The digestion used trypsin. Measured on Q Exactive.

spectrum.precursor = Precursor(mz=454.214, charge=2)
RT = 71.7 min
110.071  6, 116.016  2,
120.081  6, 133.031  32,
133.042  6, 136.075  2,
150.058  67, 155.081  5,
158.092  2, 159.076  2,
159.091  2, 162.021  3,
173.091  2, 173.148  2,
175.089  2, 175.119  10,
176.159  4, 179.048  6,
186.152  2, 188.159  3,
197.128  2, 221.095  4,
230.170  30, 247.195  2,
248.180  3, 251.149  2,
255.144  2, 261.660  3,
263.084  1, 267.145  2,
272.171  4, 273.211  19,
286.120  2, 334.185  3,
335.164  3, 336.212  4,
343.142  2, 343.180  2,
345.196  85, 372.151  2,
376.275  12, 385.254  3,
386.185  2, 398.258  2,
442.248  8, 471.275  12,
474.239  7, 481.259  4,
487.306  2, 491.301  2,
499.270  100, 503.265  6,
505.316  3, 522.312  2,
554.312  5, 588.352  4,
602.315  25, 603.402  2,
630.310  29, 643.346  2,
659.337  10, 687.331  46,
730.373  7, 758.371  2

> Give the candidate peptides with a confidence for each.
* (tmt)-DPGMGAM | 0.98

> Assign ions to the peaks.
150.058 y1
155.081 int. PG
221.095 y2
230.170 whole tag
286.120 int. PGM
343.142 int. PGMG
345.196 b1
442.248 b2
471.275 a3
481.259 b3-H2O
499.270 b3
602.315 a4
630.310 b4
659.337 a5
687.331 b5
730.373 a6
758.371 b6